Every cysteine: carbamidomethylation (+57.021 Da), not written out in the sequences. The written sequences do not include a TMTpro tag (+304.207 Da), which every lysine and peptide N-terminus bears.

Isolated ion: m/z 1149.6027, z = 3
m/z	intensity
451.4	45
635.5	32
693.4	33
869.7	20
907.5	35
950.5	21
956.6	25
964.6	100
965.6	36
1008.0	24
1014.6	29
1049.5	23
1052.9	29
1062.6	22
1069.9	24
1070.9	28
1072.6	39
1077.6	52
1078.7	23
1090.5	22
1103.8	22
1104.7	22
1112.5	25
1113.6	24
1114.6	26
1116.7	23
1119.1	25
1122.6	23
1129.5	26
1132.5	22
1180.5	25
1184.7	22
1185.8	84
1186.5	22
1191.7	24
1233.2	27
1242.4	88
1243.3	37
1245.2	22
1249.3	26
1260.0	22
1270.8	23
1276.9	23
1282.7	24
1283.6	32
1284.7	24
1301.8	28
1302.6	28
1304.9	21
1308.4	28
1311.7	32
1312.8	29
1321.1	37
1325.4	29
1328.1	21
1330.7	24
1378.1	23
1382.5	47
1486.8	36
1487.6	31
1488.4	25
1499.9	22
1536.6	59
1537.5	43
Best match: IVISGCDVYAEDSWDELLIGDVELK
Posterior probability: 90%
Modified residues: only the fixed ones
Monoisotopic mass: 3445.7824 Da
Precursor error: +1.1 ppm
Bonds covered: 11 of 24
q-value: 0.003
Protein's organism: Homo sapiens
Neutral mass: 3445.786 Da
Specificity: one end was not made by the enzyme
Order not fixed by the main ion series: I1-D7, V8-Y9, A10-W14, D21-V22, E23-L24
Ions assigned: 451.4: y1, 693.4: y3, 907.5: y5, 964.6: y6, 1077.6: y7, 1049.5: b7, 1311.7: b9, 950.5: b14++, 1008.0: b15++, 1072.6: b16++, 1129.5: b17++, 1185.8: b18++, 1242.4: b19++, 1270.8: b20++, 1233.2: b19-H2O++, 1328.1: b21++ or y20-H2O++, 965.6: y6 isotope, 1078.7: y7 isotope, 1312.8: b9 isotope

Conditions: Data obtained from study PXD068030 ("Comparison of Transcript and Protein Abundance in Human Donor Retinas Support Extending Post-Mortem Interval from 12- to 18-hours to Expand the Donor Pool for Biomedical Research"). Organism: Homo sapiens. Sample details: material: retina (macular punch inferior to fovea); mixed in multiplex: post-mortem interval 12 h and 18 h, 7 donors; fraction: high pH fraction 26% acetonitrile. Enzyme: trypsin. Acquisition details: instrument Orbitrap Eclipse, fragmentation CID. MS2 resolution: low (0.5 m/z tolerance).